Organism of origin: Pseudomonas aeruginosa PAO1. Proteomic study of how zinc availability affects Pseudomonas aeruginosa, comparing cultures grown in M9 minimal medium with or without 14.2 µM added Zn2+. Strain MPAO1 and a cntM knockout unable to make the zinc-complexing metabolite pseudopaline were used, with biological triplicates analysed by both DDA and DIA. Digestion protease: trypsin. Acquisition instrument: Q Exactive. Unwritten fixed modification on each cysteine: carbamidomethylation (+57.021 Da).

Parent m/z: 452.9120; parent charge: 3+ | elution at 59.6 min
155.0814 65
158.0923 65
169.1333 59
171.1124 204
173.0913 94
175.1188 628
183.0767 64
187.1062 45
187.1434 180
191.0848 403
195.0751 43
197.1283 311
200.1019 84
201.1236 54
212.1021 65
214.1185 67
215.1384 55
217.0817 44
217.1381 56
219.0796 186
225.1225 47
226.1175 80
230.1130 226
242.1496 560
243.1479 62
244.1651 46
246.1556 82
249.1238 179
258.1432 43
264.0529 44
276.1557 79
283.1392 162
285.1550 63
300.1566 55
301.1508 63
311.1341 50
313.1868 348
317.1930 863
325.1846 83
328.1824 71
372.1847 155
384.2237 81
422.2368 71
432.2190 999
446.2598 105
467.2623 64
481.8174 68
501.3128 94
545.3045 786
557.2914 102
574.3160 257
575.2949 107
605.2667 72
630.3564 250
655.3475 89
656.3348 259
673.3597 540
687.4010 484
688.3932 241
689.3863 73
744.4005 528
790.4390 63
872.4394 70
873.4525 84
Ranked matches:
#1 AAVAATQAQLDAAR, probability 99%
Formula: C56H97N19O20; Calculated mass: 1355.7157 Da; Error: -1.1 ppm; Share of listed intensity explained: 61%; Backbone bonds with an ion: 10 of 13; Precursor neutral mass: 1355.714 Da
Fragment matches: int. AT-18 155.08 | y1-17 158.09 | int. AV 171.11 | int. AT 173.09 | y1 175.12 | int. QA 200.10 | int. TQ-18 212.10 | int. TQ 230.11 | b3 242.15 | y2 246.16 | int. ATQ-18 283.14 | int. LDA 300.16 | int. ATQ 301.15 | b4 313.19 | y3 317.19 | y6-18(2+) 328.18 | int. AATQ 372.18 | b5 384.22 | y4 432.22 | b6-18 467.26 | y5 545.30 | y6-18 655.35 | y6-17 656.33 | y6 673.36 | y7 744.40